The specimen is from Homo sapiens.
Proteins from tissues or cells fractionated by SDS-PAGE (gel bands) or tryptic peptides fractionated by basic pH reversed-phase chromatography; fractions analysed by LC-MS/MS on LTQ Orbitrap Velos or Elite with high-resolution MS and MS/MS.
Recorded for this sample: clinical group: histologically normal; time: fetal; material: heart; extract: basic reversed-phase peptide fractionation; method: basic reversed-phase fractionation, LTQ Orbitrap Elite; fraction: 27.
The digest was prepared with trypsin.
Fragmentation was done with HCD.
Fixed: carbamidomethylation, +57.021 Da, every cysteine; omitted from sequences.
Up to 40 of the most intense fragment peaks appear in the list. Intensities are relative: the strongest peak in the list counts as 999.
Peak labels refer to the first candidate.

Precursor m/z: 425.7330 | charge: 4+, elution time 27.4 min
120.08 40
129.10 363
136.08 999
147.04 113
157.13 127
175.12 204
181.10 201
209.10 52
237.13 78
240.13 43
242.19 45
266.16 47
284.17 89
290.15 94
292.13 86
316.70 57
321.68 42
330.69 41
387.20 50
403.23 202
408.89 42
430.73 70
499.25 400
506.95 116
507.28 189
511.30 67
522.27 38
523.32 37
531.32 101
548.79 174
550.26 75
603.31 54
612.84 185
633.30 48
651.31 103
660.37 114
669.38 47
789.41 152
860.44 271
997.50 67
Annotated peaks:
175.12: y1
290.15: y2
403.23: y3
531.32: y4
660.37: y5
789.41: y6
860.44: y7
430.73: y7^2+
997.50: y8
499.25: y8^2+
548.79: y9^2+
612.84: y10^2+
408.89: y10^3+
669.38: y11^2+
292.13: b2
321.68: y5-18^2+
209.10: int HA
237.13: int VH
242.19: int LK
136.08: imm Y
Possible peptides:
- YQALKVHAEEKLDR (confident, 99%)
Monoisotopic mass: 1698.9053 Da | Bond coverage: 12 of 13 | Protein: Transforming acidic coiled-coil-containing protein 2 (TACC2, O95359) | Observed mass: 1698.903 Da